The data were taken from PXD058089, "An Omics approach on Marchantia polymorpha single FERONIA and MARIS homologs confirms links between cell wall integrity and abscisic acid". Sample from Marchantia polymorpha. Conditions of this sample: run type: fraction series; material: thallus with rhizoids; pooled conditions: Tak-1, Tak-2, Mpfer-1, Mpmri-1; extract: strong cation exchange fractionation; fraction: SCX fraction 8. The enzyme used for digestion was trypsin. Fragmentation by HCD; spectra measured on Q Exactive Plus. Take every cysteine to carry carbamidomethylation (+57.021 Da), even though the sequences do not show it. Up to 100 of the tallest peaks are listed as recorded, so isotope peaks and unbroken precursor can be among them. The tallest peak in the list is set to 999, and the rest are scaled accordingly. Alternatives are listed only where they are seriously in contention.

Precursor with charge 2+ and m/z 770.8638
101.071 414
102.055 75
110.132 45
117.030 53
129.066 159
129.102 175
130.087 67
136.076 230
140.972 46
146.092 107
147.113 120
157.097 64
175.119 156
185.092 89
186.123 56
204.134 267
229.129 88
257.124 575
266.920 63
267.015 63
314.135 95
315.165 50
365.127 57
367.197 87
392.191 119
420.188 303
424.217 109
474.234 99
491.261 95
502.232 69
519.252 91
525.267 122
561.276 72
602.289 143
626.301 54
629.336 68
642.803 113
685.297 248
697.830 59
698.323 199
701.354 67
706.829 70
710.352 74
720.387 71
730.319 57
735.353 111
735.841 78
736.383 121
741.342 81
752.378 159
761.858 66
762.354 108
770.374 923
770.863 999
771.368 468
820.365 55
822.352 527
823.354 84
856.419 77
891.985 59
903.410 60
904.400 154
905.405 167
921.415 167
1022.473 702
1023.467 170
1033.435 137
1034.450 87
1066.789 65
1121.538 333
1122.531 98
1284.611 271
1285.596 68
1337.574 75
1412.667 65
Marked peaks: {"147.113": "y(1)", "204.134": "y(2)", "367.197": "y(3)", "424.217": "y(4)", "525.267": "y(5)", "685.297": "y(6)", "822.352": "y(7)", "921.415": "y(8)", "1022.473": "y(9)", "1121.538": "y(10)", "561.276": "y(10)²⁺", "1284.611": "y(11)", "642.803": "y(11)²⁺", "1412.667": "y(12)", "706.829": "y(12)²⁺", "735.353": "y(13)²⁺", "129.066": "b(2)", "257.124": "b(3)", "420.188": "b(4)", "519.252": "b(5)", "856.419": "b(8)", "1337.574": "b(12)", "129.102": "y(1)-H2O", "130.087": "y(1)-NH3", "186.123": "y(2)-H2O", "903.410": "y(8)-H2O", "904.400": "y(8)-NH3", "697.830": "y(12)-H2O²⁺", "698.323": "y(12)-NH3²⁺", "502.232": "b(5)-NH3", "602.289": "b(6)-H2O", "701.354": "b(7)-H2O", "101.071": "a(2)", "229.129": "a(3)", "392.191": "a(4)", "491.261": "a(5)", "761.858": "precursor-H2O²⁺", "762.354": "precursor-NH3²⁺", "770.863": "precursor²⁺", "136.076": "immonium Y", "771.368": "precursor²⁺+i", "823.354": "y(7)+i", "905.405": "y(8)-NH3+i", "1122.531": "y(10)+i"}
Sequence: AGQYVTVHCTGYGK [99%]
Modifications: only the fixed ones | Chemical formula: C67H101N19O21S | Monoisotopic mass: 1539.7140 Da | Precursor error: -0.6 ppm | Precursor neutral mass: 1539.713 Da